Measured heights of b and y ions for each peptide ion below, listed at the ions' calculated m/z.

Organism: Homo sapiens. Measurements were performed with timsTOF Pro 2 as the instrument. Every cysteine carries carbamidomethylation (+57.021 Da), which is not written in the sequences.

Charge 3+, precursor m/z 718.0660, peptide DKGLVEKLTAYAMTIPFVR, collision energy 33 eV
414.235 : 10 <b4>
421.256 : 12 <y3>
432.244 : 25 <y7^2>
467.763 : 30 <y8^2>
513.303 : 12 <b5>
518.309 : 100 <y4>
528.308 : 10 <b10^2>
549.294 : 23 <y9^2>
609.840 : 22 <b11^2>
631.393 : 25 <y5>
635.337 : 17 <y11^2>
642.346 : 25 <b6>
645.359 : 5 <b12^2>
710.879 : 14 <b13^2>
732.440 : 52 <y6>
761.403 : 12 <b14^2>
770.441 : 15 <b7>
863.481 : 21 <y7>
866.471 : 11 <b16^2>
934.518 : 33 <y8>
955.034 : 11 <y17^2>
984.572 : 19 <b9>
1055.609 : 19 <b10>
1097.581 : 19 <y9>
1168.618 : 9 <y10>
1218.673 : 5 <b11>
1269.666 : 11 <y11>
1289.710 : 15 <b12>

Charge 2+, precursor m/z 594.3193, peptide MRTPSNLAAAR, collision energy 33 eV
288.149 : 12 <b2>
388.230 : 55 <y4>
389.197 : 27 <b3>
501.314 : 59 <y5>
573.281 : 14 <b5>
615.357 : 49 <y6>
687.324 : 45 <b6>
702.389 : 29 <y7>
799.442 : 11 <y8>
800.408 : 30 <b7>
871.445 : 55 <b8>
900.490 : 100 <y9>
1013.520 : 23 <b10>

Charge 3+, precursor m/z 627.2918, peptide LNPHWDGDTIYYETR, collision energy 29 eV
276.167 : 77 <y2>
366.172 : 32 <y5^2>
405.209 : 73 <y3>
422.714 : 25 <y6^2>
462.246 : 53 <b4>
468.204 : 8 <b8^2>
518.728 : 36 <b9^2>
568.273 : 100 <y4>
648.325 : 20 <b5>
731.336 : 73 <y5>
763.352 : 9 <b6>
778.344 : 32 <y12^2>
826.871 : 8 <y13^2>
844.420 : 9 <y6>
935.401 : 10 <b8>
945.468 : 39 <y7>
1036.448 : 97 <b9>
1117.516 : 21 <y9>
1149.532 : 8 <b10>
1312.596 : 11 <b11>
1418.622 : 25 <y11>

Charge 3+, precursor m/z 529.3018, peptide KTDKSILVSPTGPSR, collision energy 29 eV
307.666 : 18 <y6^2>
359.204 : 76 <y3>
416.225 : 95 <y4>
457.259 : 18 <y9^2>
517.273 : 100 <y5>
560.304 : 49 <b5>
614.326 : 42 <y6>
614.351 : 24 <b12^2>
673.388 : 44 <b6>
701.358 : 85 <y7>
800.426 : 44 <y8>

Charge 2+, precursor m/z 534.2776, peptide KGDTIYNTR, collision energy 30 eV
553.273 : 67 <y4>
666.357 : 60 <y5>
678.346 : 40 <b6>
767.405 : 19 <y6>
882.432 : 100 <y7>
939.453 : 19 <y8>